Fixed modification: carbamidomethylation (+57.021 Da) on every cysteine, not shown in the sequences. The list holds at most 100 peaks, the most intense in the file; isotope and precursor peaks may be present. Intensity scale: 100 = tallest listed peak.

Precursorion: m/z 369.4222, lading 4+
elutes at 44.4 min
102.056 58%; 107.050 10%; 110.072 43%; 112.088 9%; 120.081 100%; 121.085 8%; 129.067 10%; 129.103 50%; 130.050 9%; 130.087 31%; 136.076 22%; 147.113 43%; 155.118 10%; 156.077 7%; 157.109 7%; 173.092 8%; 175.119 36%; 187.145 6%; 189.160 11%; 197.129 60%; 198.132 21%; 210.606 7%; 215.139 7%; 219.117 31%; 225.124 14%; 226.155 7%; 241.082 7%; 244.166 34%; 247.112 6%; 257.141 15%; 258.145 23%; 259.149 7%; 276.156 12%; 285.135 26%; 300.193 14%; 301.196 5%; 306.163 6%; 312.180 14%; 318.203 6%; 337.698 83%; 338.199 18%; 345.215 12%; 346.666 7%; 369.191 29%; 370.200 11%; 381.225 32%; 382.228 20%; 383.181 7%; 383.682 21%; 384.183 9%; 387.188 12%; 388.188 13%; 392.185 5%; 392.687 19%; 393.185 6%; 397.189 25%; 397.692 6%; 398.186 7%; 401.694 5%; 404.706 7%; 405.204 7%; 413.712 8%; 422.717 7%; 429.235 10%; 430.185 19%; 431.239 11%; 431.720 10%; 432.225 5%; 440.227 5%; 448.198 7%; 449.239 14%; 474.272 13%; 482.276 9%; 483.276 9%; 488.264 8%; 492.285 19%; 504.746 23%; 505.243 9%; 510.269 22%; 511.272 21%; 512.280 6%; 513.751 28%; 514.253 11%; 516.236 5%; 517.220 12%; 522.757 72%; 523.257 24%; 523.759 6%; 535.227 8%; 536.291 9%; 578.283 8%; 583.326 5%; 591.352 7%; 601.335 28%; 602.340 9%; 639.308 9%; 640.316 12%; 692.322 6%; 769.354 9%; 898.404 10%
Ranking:
  HFYSFTNEHHR: 0.99
Precursor mass error: +4.0 ppm | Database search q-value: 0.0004 | Protein: DIS3 homolog, exosome endoribonuclease and 3'-5' exoribonuclease (DIS3, A0A8V0X405) | Protein's organism: Gallus gallus | Neutral mass: 1473.660 Da
What each peak is:
y1	175.12
y2	312.18
y3	449.24
y3++	225.12
y4	578.28
y5	692.32
y5++	346.67
y6++	397.19
b2	285.14
b3	448.20
b4	535.23
b6++	392.19
y1-H2O	157.11
y6-H2O++	388.19
b3-H2O	430.19
b4-H2O	517.22
a2	257.14
imm(E)	102.06
imm(H)	110.07
imm(R-NH3)	112.09
imm(F)	120.08
imm(Y)	136.08
imm(F) iso1	121.09
y6++ iso1	397.69

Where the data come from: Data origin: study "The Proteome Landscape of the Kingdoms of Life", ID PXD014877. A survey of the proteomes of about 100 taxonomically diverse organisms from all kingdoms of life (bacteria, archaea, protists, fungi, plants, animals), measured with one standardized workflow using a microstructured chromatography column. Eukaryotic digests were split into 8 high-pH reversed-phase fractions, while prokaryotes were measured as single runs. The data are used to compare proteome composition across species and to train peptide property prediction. Sample details: organism: Gallus gallus; fraction: high-pH fraction 7. The protease used was trypsin. How were the spectra acquired? On Q Exactive, using HCD.